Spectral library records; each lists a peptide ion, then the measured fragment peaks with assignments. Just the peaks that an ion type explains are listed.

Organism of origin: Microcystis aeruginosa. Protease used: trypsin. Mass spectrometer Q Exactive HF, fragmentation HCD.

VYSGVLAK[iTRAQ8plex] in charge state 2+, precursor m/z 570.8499
- peak 136.076 I=100 <Y immonium>
- peak 235.144 I=58 <a2>
- peak 244.129 I=29 <SGV internal>
- peak 263.138 I=17 <b2>
- peak 305.209 I=14 <intact tag>
- peak 389.181 I=9 <b4-H2O>
- peak 451.316 I=48 <y1>
- peak 522.353 I=37 <y2>
- peak 635.437 I=26 <y3>
- peak 878.561 I=9 <y6>
Reliability: 98%